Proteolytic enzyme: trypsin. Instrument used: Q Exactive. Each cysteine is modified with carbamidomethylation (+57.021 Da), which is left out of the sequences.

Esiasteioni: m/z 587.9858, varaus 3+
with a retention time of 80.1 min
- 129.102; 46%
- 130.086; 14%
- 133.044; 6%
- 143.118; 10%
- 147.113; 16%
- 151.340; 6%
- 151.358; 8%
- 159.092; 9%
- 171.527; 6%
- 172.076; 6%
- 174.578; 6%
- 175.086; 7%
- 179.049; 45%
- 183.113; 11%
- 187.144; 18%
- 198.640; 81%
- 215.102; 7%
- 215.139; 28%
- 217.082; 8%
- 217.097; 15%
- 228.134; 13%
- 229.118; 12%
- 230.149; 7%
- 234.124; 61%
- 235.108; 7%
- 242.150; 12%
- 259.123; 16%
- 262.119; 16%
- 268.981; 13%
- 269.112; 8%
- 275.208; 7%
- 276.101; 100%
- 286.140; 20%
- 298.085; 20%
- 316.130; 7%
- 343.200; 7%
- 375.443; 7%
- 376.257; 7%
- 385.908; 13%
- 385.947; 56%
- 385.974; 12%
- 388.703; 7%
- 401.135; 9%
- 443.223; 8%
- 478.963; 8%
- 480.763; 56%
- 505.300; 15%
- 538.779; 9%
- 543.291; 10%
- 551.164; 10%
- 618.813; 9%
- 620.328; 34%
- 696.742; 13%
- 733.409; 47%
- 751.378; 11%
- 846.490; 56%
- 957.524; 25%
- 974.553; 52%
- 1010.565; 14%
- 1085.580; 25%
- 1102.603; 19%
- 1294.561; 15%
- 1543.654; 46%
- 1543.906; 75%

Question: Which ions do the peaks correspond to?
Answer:
- y1, 147.113
- y2, 275.208
- y3, 376.257
- y4, 505.300
- y5, 620.328
- y6, 733.409
- y7, 846.490
- y8, 974.553
- y9, 1102.603
- b2, 262.119
- y1-H2O, 129.102
- y1-NH3, 130.086
- y8-NH3, 957.524
- y9-NH3, 1085.580
- y9-NH3 2+, 543.291
- b3-NH3, 316.130
- a2, 234.124
- ADV internal, 286.140

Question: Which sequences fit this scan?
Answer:
- NFADVLQQLLDETKK - 0.99

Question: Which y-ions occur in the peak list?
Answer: y1, y2, y3, y4, y5, y6, y7, y8 and y9.

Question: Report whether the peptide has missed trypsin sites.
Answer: 1 missed, following K14.